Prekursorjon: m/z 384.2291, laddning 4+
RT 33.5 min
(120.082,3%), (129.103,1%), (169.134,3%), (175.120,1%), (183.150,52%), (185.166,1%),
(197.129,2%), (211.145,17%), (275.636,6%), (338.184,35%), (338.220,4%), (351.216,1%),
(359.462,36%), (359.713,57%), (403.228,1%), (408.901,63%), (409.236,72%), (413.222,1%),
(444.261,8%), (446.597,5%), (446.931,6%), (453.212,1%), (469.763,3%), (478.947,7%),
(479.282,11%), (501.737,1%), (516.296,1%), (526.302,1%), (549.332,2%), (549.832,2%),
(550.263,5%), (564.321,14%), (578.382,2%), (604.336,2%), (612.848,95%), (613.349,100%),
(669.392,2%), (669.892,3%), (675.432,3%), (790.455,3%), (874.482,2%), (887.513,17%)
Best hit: VPIPPRPVKPDYR (prob. 0.99)
Elemental formula: C72H116N20O17
Backbone bonds with an ion: 9 of 12
From protein: ERBB receptor feedback inhibitor 1 (ERRFI1, Q9UJM3)
Residues: 287-299
Organism: Homo sapiens
Neutral mass: 1532.887 Da
Ion assignments:
| m/z | ion |
|---|---|
| 169.134 | a2+ |
| 175.120 | y1+ |
| 197.129 | b2+ |
| 275.636 | y4++ |
| 338.184 | y2+ |
| 351.216 | internal-PPR |
| 359.462 | y12++++ |
| 359.713 | y12++++ isotope |
| 408.901 | y10+++ |
| 409.236 | y10+++ isotope |
| 446.597 | y11+++ |
| 446.931 | y11+++ isotope |
| 453.212 | y3+ |
| 478.947 | y12+++ |
| 479.282 | y12+++ isotope |
| 550.263 | y4+ |
| 564.321 | y9++ |
| 578.382 | internal-PRPVK |
| 604.336 | y10-NH3++ |
| 612.848 | y10++ |
| 613.349 | y10++ isotope |
| 669.392 | y11++ |
| 669.892 | y11++ isotope |
| 675.432 | internal-PPRPVK |
| 874.482 | y7+ |

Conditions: The sample derives from Homo sapiens. Proteolysis was carried out with trypsin. The peptide ions were fragmented by HCD.